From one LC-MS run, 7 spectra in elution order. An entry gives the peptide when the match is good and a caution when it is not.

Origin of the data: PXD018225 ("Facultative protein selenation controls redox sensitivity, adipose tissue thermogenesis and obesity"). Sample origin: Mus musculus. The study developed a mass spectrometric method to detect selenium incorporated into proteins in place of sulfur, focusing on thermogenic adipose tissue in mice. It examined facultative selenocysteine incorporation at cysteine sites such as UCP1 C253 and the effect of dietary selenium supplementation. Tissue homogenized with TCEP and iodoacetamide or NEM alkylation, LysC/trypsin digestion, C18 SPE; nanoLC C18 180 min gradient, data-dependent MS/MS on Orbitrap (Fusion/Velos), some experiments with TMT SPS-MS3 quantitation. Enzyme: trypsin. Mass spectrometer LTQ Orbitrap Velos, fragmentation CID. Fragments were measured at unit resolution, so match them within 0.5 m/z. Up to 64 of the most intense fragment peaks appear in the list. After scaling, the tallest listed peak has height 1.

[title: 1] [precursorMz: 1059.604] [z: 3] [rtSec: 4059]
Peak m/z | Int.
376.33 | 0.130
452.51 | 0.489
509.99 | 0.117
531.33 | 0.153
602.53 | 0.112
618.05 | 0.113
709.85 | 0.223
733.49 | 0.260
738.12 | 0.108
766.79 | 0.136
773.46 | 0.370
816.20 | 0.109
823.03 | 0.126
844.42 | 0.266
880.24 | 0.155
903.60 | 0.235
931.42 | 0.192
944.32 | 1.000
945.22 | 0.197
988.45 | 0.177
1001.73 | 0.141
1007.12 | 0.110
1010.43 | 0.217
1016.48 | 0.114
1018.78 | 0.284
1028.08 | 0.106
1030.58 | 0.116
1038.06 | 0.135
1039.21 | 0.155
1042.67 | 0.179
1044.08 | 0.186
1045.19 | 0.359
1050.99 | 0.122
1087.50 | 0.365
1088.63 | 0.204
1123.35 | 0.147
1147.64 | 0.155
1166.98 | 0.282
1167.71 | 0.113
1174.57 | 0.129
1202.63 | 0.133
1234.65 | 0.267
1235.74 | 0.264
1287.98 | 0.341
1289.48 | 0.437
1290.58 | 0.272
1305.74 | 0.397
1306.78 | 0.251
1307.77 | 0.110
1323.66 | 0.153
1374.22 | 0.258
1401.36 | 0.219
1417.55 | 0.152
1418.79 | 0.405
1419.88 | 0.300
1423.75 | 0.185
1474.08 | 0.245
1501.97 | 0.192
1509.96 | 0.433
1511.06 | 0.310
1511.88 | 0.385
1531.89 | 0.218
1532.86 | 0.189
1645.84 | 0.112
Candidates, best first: {"(tmt)-SIVC(nem)SAED(-h2o)SFRNLILFFRPRLK(tmt)": "25%", "(tmt)-SIVC(nem)SAE(-h2o)DSFRNLILFFRPRLK(tmt)": "10%"}
Too few site-determining ions to place the modification firmly.
Neutral mass: 3175.790 Da
Peaks accounted for under the best match: 376.33 = y1, 1305.74 = y8, 1418.79 = y9, 709.85 = y9 2+, 1531.89 = y10, 1018.78 = y14 2+, 1166.98 = y17 2+, 1374.22 = y20 2+, 844.42 = b5, 880.24 = b13 2+, 1401.36 = b21 2+, 1174.57 = y7-H2O, 1016.48 = a7, 766.79 = b11 2+ or y10 2+, 1123.35 = b8-H2O or y16-NH3 2+, 1645.84 = y11 or b12, 1306.78 = y8 isotope, 1419.88 = y9 isotope, 1532.86 = y10 isotope

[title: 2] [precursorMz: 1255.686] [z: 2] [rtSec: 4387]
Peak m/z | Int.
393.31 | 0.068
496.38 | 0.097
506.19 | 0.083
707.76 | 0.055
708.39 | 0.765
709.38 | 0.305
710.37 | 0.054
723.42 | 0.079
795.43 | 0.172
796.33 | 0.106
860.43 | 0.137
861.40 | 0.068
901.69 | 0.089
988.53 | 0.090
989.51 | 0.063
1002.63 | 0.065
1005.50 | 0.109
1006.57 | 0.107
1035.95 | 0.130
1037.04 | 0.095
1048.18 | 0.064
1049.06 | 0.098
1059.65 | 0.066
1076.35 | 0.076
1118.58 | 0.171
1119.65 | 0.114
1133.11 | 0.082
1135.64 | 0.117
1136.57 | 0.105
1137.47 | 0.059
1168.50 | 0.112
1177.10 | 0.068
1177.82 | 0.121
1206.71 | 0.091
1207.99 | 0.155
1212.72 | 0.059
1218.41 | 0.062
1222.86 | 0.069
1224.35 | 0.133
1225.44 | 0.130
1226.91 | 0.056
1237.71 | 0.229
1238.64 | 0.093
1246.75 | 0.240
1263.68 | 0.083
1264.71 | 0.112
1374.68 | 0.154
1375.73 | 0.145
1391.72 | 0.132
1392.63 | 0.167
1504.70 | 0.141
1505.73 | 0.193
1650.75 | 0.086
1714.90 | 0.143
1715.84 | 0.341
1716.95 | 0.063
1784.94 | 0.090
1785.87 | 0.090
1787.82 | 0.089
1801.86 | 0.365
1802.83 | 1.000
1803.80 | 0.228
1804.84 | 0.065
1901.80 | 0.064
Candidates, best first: {"(tmt)-YISDSPILQQFQ(deam)HNIHLAR": "85%"}
Modified residues: a TMT 6/10/11-plex tag on the N-terminus and deamidation on Q12
Cleavages seen: 14 of 18
Organism: Mus musculus
Neutral mass: 2509.357 Da
Residues the ladder does not order: S3-D4, P6-I7, H16-L17, A18-R19
Peaks accounted for: 496.38 = y4, 723.42 = y6, 860.43 = y7, 989.51 = y8, 1136.57 = y9, 1264.71 = y10, 1392.63 = y11, 1505.73 = y12, 1715.84 = y14, 1802.83 = y15, 1059.65 = y18 2+, 393.31 = b1, 506.19 = b2, 708.39 = b4, 795.43 = b5, 1005.50 = b7, 1118.58 = b8, 1374.68 = b10, 1650.75 = b12, 1787.82 = b13, 1901.80 = b14, 1133.11 = b17 2+, 1784.94 = y15-H2O, 1504.70 = b11-NH3, 709.38 = b4 isotope, 796.33 = b5 isotope, 861.40 = y7 isotope, 1119.65 = b8 isotope, 1137.47 = y9 isotope, 1375.73 = b10 isotope, 1716.95 = y14 isotope, 1803.80 = y15 isotope

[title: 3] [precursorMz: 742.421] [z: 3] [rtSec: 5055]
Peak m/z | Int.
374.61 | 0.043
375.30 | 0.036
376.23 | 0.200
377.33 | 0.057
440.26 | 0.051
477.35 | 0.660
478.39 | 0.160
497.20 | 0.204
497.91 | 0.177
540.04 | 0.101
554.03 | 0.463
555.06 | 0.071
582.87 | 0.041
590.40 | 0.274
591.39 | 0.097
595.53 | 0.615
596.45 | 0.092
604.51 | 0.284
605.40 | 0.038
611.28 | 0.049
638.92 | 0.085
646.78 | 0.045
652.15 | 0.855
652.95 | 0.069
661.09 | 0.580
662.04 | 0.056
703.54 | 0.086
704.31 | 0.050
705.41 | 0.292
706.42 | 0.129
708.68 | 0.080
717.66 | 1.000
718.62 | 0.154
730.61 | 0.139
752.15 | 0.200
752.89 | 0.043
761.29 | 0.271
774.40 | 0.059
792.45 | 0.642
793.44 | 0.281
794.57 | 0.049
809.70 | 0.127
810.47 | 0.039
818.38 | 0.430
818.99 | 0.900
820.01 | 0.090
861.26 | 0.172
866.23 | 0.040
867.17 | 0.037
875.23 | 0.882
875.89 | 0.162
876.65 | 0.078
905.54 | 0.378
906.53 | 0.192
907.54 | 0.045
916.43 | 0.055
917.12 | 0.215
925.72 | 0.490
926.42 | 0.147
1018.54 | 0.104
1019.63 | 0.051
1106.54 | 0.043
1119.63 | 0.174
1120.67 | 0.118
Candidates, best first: {"(tmt)-N(-nh3)GGLGHMNITLLSDITK(tmt)": "65%"}
Neutral mass: 2224.241 Da
Peaks accounted for: 376.23 = y1, 477.35 = y2, 590.40 = y3, 705.41 = y4, 792.45 = y5, 905.54 = y6, 1018.54 = y7, 1119.63 = y8, 611.28 = b5, 440.26 = b7 2+, 497.20 = b8 2+, 1106.54 = b9, 554.03 = b9 2+, 604.51 = b10 2+, 661.09 = b11 2+, 717.66 = b12 2+, 761.29 = b13 2+, 818.38 = b14 2+, 875.23 = b15 2+, 925.72 = b16 2+, 774.40 = y5-H2O, 730.61 = y11-H2O 2+, 916.43 = b16-H2O 2+, 595.53 = b10-H2O 2+ or y14 3+, 377.33 = y1 isotope, 478.39 = y2 isotope, 591.39 = y3 isotope, 706.42 = y4 isotope, 793.44 = y5 isotope, 906.53 = y6 isotope, 1019.63 = y7 isotope, 1120.67 = y8 isotope

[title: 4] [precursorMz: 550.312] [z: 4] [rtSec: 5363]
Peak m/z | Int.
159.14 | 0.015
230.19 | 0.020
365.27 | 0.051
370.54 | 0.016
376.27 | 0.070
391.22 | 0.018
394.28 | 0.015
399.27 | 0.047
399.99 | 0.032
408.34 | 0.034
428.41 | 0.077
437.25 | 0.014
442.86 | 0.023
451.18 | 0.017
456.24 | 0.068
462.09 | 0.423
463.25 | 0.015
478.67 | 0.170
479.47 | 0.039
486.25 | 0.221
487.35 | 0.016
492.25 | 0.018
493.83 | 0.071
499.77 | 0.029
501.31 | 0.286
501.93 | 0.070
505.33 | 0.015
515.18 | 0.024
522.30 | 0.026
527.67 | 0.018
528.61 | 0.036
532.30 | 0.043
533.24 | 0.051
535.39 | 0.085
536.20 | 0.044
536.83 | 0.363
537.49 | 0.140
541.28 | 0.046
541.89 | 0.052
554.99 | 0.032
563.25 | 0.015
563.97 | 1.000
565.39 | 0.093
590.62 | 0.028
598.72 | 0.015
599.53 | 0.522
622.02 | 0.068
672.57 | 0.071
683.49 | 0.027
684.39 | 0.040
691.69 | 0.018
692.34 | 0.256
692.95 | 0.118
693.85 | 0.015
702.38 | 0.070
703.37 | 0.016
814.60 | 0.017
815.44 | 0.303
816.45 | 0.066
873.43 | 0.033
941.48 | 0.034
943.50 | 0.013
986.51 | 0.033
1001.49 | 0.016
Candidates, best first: {"(tmt)-LE(me)DTLWAGLTDQHVK(tmt)": "85%"}
Modified residues: a TMT 6/10/11-plex tag on the N-terminus, methylation on E2 and a TMT 6/10/11-plex tag on K15
Cleavages seen: 9 of 14
Organism: Mus musculus
Neutral mass: 2197.219 Da
Residues the ladder does not order: L1-E2, D3-T4, D11-V14
Peaks accounted for: 376.27 = y1, 428.41 = y5 2+, 478.67 = y6 2+, 535.39 = y7 2+, 563.97 = y8 2+, 599.53 = y9 2+, 692.34 = y10 2+, 462.09 = y10 3+, 486.25 = b2, 702.38 = b4, 815.44 = b5, 501.31 = b6 2+, 536.83 = b7 2+, 565.39 = b8 2+, 622.02 = b9 2+, 672.57 = b10 2+, 684.39 = b4-H2O, 487.35 = b2 isotope, 703.37 = b4 isotope, 816.45 = b5 isotope

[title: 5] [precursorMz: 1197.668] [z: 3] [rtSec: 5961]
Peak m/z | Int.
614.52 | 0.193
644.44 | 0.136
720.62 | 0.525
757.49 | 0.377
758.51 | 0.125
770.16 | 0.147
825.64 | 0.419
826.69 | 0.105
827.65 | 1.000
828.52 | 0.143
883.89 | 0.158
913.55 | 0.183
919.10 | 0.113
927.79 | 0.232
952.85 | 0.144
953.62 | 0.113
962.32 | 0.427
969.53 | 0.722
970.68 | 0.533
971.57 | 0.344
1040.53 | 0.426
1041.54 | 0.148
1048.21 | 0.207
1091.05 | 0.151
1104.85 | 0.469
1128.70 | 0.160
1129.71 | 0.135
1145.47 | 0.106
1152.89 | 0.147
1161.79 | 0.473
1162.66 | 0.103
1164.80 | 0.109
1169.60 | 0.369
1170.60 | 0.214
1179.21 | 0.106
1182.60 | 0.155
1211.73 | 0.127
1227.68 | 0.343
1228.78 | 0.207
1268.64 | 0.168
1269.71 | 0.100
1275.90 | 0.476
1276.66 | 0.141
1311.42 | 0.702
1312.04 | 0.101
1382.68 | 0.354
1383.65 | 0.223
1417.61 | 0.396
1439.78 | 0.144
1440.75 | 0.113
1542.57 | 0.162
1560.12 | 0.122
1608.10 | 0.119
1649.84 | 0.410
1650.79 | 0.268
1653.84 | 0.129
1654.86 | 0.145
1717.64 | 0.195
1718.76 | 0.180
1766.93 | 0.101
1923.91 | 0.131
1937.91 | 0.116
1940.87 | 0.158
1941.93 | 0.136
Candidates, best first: {"(tmt)-LEGEIK(tmt)VPDVDISSPGINVEAPDIHMK(tmt) with an M+1 precursor": "50%", "(tmt)-LEGEIK(tmt)VPDVDISSPGIN(deam)VEAPDIHMK(tmt)": "30%"}
Either deamidation, or the instrument picked a heavier isotope.
Neutral mass: 3589.982 Da (M+1 peak)
Peaks accounted for under the best match: 644.44 = y3, 757.49 = y4, 969.53 = y6, 1040.53 = y7, 1169.60 = y8, 1268.64 = y9, 1382.68 = y10, 1649.84 = y13, 825.64 = y13 2+, 1182.60 = y20 2+, 1560.12 = y25 2+, 1128.70 = b6, 1227.68 = b7, 614.52 = b7 2+, 1439.78 = b9, 720.62 = b9 2+, 770.16 = b10 2+, 1653.84 = b11, 827.65 = b11 2+, 1766.93 = b12, 883.89 = b12 2+, 927.79 = b13 2+, 1048.21 = b16 2+, 1104.85 = b17 2+, 1161.79 = b18 2+, 1275.90 = b20 2+, 1311.42 = b21 2+, 1417.61 = b23 2+, 1542.57 = b25 2+, 1608.10 = b26 2+, 758.51 = y4 isotope, 970.68 = y6 isotope, 1041.54 = y7 isotope, 1129.71 = b6 isotope, 1170.60 = y8 isotope, 1228.78 = b7 isotope, 1269.71 = y9 isotope, 1383.65 = y10 isotope, 1440.75 = b9 isotope, 1650.79 = y13 isotope, 1654.86 = b11 isotope

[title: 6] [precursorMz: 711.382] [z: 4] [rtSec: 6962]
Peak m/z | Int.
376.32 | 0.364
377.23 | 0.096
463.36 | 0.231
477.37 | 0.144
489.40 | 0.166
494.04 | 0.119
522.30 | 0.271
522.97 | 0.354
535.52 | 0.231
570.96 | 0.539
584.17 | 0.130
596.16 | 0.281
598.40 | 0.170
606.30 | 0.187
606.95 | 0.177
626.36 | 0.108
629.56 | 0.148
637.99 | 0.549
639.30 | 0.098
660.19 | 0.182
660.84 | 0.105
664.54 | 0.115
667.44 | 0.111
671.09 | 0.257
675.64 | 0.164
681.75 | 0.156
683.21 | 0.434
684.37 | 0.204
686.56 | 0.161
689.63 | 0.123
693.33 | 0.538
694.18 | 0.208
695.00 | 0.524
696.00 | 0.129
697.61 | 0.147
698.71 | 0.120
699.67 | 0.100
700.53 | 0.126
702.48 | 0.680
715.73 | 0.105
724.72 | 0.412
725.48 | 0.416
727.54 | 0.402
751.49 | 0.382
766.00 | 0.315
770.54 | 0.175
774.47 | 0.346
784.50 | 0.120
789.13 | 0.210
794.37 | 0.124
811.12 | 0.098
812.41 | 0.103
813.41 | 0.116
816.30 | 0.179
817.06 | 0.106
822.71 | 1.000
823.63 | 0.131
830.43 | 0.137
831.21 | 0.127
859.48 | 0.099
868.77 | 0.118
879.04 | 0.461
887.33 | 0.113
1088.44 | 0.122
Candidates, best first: {"(tmt)-VQEAIAEVAAELNPDGSAQQQSK(tmt) with an M+1 precursor": "65%", "(tmt)-VQEAIAEVAAELNPDGSAQQ(deam)QSK(tmt)": "5%", "(tmt)-VQEAIAEVAAELNPDGSAQQQ(deam)SK(tmt)": "5%"}
Neutral mass: 2841.499 Da (M+1 peak)
Peaks accounted for under the best match: 376.32 = y1, 463.36 = y2, 637.99 = y10 2+, 695.00 = y11 2+, 751.49 = y12 2+, 816.30 = y13 2+, 887.33 = y15 2+, 770.54 = b5, 671.09 = b11 2+, 727.54 = b12 2+, 784.50 = b13 2+, 830.43 = y5-NH3, 639.30 = b4-H2O, 377.23 = y1 isotope

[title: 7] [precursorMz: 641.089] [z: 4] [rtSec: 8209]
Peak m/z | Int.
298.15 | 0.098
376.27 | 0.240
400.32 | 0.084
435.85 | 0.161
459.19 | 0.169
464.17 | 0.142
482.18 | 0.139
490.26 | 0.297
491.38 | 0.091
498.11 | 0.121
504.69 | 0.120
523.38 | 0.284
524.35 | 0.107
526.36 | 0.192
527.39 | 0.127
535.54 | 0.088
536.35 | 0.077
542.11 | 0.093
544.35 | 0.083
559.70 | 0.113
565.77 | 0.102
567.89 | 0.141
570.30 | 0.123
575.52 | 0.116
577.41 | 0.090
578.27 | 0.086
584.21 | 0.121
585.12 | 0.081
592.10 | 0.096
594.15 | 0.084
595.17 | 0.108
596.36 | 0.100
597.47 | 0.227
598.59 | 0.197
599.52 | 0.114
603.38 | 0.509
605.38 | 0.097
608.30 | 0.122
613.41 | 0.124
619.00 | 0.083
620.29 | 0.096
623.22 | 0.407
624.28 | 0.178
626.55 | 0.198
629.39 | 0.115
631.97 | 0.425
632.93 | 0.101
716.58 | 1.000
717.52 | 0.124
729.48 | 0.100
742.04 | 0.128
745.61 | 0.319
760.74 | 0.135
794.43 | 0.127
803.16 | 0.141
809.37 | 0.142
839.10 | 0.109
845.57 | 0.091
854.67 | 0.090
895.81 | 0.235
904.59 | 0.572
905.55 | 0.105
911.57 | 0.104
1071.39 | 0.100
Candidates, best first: {"(tmt)-FTDDTFDPELAATIGVDFK(tmt) with an M+1 precursor": "99%"}
Modified residues: a TMT 6/10/11-plex tag on the N-terminus and a TMT 6/10/11-plex tag on K19
Cleavages seen: 7 of 18
Organism: Mus musculus
Neutral mass: 2560.327 Da (M+1 peak)
Residues the ladder does not order: F1-T5, P8-E9, L10-I14, G15-D17
Peaks accounted for: 376.27 = y1, 523.38 = y2, 794.43 = y5, 631.97 = y10 2+, 745.61 = y12 2+, 803.16 = y13 2+, 809.37 = b5, 1071.39 = b7, 524.35 = y2 isotope